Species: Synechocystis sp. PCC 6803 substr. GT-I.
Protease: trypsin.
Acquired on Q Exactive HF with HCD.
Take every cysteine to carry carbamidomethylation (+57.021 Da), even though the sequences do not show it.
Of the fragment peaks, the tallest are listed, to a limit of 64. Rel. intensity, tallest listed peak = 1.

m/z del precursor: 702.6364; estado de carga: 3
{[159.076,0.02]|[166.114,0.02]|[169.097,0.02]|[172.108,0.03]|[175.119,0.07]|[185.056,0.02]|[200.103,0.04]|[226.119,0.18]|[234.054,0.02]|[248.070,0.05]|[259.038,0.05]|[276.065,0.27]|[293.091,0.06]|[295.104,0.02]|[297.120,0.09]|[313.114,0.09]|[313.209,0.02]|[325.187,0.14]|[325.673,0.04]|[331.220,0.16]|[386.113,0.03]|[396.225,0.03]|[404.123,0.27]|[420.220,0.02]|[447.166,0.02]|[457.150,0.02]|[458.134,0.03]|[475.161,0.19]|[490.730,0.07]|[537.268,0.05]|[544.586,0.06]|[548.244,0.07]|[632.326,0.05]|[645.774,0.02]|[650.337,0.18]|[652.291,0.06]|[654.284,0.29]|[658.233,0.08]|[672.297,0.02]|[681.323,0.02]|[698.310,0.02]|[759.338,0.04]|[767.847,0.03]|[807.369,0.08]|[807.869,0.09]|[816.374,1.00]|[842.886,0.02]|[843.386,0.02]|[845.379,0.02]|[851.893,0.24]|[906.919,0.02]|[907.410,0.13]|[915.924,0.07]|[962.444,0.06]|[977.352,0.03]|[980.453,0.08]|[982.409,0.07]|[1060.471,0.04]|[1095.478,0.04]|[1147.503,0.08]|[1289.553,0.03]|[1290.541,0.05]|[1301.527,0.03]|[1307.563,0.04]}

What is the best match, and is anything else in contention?
- DCQAPQVPDDGTGN[Deamidated]GFDRR (confidence 98%)

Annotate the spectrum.
GT internal 159.076; y2²⁺ 166.114; AP internal 169.097; QA-CO internal 172.108; y1 175.119; QA internal 200.103; PQ internal 226.119; a2 248.070; b2 276.065; y2-H2O 313.209; PQV internal 325.187; y5²⁺ 325.673; y2 331.220; b3-H2O 386.113; APQV internal 396.225; b3 404.123; a4 447.166; b4-H2O 457.150; b4-NH3 458.134; b4 475.161; y9²⁺ 490.730; PQVPD internal 537.268; y10²⁺ 548.244; y5-H2O 632.326; y12-NH3²⁺ 645.774; y5 650.337; PQVPDD internal 652.291; y12²⁺ 654.284; y14-NH3²⁺ 759.338; y14²⁺ 767.847; y15-H2O²⁺ 807.369; y15-H2O²⁺ iso1 807.869; y15²⁺ 816.374; y16-H2O²⁺ 842.886; y16-NH3²⁺ 843.386; y16²⁺ 851.893; y17-H2O²⁺ 906.919; y17-NH3²⁺ 907.410; y17²⁺ 915.924; y9-H2O 962.444; y9 980.453; y10 1095.478; y12-H2O 1289.553; y12-NH3 1290.541; y12 1307.563

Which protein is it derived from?
Slr0816 protein (slr0816, P74049), residues 137 to 155.

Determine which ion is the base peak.
m/z 816.374 is y15²⁺: the last 15 residues (PQVPDDGTGNGFDRR), charge 2+.

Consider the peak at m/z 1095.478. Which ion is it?
You are looking at y10 at m/z 1095.478, which corresponds to the last 10 residues (DGTGNGFDRR), charge 1+.

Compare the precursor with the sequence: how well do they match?
Referenced to the computed m/z of 702.6362, the error is +0.2 ppm.